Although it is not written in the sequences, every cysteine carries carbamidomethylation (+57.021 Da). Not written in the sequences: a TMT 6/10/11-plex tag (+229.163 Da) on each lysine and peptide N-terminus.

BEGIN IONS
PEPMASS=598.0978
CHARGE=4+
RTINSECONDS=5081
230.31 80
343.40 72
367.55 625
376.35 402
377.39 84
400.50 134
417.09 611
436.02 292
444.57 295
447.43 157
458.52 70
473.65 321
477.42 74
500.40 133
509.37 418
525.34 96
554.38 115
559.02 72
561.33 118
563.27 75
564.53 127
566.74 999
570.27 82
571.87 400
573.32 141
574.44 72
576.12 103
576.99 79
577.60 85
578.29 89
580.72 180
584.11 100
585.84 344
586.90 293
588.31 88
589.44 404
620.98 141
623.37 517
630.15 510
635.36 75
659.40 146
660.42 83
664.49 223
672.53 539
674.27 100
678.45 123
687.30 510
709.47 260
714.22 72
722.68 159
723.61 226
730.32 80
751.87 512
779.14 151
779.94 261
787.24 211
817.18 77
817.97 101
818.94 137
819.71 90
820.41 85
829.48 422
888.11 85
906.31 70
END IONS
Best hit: GSGAGGGGSAEQLDALVKK
Confidence: 0.99
Other candidates: none close
Calculated mass: 2388.3581 Da; Source protein: Glutaredoxin-related protein 5, mitochondrial (GLRX5, Q86SX6); Order not shown by the fragments: G1-G8, Q12-D14, A15-L16
Fragment ions: 367.55 y2++, 376.35 y1, 377.39 y1 iso1, 417.09 y3++, 444.57 b10++, 509.37 b11++, 525.34 y10+++, 573.32 b12++ or y12+++, 620.98 b13-H2O++, 630.15 b13++ or y15+++, 687.30 b14++, 730.32 b8, 751.87 y9++, 787.24 y10++, 817.18 b9

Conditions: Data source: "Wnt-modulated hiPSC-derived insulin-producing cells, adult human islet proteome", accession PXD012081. The material is from Homo sapiens. Sample details: run type: fraction series; material: hiPSC-derived pancreatic endocrine cells and adult pancreatic islets (mixed in TMT pool); extract: basic pH reversed-phase peptide fraction. Digest: trypsin. Instrument: Orbitrap Fusion, CID. Fragment masses are of low resolution, good to about 0.5 m/z.